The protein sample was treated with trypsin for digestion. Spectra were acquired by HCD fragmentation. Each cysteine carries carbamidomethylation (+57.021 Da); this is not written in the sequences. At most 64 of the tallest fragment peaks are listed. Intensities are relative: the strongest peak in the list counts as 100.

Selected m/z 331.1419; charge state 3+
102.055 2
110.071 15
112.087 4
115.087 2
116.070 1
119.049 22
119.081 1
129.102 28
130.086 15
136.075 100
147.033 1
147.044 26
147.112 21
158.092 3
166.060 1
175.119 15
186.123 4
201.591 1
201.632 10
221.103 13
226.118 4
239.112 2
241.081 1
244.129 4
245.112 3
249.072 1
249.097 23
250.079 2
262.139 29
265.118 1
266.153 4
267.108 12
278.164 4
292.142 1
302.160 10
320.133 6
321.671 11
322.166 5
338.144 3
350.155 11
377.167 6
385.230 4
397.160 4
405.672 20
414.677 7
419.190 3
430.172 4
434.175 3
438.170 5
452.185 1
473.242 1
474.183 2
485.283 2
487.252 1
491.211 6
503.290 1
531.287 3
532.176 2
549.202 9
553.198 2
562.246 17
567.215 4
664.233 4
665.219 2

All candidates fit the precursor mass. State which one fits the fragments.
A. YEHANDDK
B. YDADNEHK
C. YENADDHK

It is A, YEHANDDK.

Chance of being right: 99%
Peak labels: y_1 = 147.11, y_2 = 262.14, y_3 = 377.17, y_4 = 491.21, y_5 = 562.25, y_6++ = 350.16, y_7++ = 414.68, b_3 = 430.17, y_1-H2O = 129.10, y_1-NH3 = 130.09, y_2-H2O = 244.13, y_2-NH3 = 245.11, y_4-NH3 = 474.18, y_7-H2O++ = 405.67, a_2 = 265.12, EH-CO internal = 239.11, EH-H2O internal = 249.10, EH internal = 267.11, EHA-H2O internal = 320.13, EHA internal = 338.14, HAND internal = 438.17, EHAN internal = 452.19, Imm-E = 102.06, Imm-H = 110.07, Imm-Y = 136.08